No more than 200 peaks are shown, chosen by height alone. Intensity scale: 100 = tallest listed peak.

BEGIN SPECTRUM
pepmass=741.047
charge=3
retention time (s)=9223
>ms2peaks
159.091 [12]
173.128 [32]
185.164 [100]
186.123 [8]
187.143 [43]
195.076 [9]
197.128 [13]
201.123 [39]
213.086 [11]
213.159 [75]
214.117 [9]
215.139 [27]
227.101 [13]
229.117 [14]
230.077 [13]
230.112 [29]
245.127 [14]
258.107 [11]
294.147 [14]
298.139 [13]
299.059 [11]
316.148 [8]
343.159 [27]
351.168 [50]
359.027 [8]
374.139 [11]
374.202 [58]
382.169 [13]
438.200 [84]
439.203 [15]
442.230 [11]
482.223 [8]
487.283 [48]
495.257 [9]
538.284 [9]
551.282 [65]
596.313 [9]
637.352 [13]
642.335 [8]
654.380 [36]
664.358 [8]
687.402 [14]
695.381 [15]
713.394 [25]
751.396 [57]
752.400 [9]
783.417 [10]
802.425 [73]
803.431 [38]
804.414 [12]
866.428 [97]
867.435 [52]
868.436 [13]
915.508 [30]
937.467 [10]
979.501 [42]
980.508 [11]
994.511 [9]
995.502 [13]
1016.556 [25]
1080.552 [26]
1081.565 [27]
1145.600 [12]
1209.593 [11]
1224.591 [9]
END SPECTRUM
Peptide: LVLDNVETQETIDSLISGM(ox)K, probability 0.99
Elemental formula: C94H161N23O36S
Cleavages seen: 13 of 19
Precursor neutral mass: 2220.119 Da
Order taken from the database: L1-V2, L3-V6, T8-Q9, M19-K20
Ion assignments: 173.128 -> internal-SL-CO, 185.164 -> a2, 186.123 -> internal-NV-CO, 187.143 -> internal-TI-CO, 197.128 -> internal-TI-H2O, 201.123 -> internal-SL, 213.159 -> b2, 214.117 -> internal-NV, 215.139 -> internal-TI, 229.117 -> internal-LD, 230.077 -> internal-DN, 230.112 -> internal-TQ, 258.107 -> internal-QE, 294.147 -> y2, 298.139 -> internal-IDS-H2O, 316.148 -> internal-IDS, 343.159 -> internal-LDN, 351.168 -> y3, 374.202 -> y4-CH4SO, 438.200 -> y4, 439.203 -> y4 13C, 442.230 -> internal-VLDN, 487.283 -> y5-CH4SO, 538.284 -> b5-NH3, 551.282 -> y5, 637.352 -> b6-NH3, 654.380 -> b6, 664.358 -> y6, 687.402 -> y7-CH4SO, 751.396 -> y7, 752.400 -> y7 13C, 783.417 -> b7, 802.425 -> y8-CH4SO, 803.431 -> y8-CH4SO 13C, 866.428 -> y8, 867.435 -> y8 13C, 868.436 -> y8 13C2, 915.508 -> y9-CH4SO, 979.501 -> y9, 980.508 -> y9 13C, 994.511 -> b9-H2O, 995.502 -> b9-NH3, 1016.556 -> y10-CH4SO, 1080.552 -> y10, 1081.565 -> y10 13C, 1145.600 -> y11-CH4SO, 1209.593 -> y11, 1224.591 -> b11-H2O

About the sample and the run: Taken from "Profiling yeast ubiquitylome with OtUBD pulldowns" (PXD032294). The sample derives from Saccharomyces cerevisiae. Sample details: material: whole cell lysate, affinity pulldown eluate; medium: YPD; time: mid-exponential phase. Digestion: trypsin. Data were collected on Q Exactive.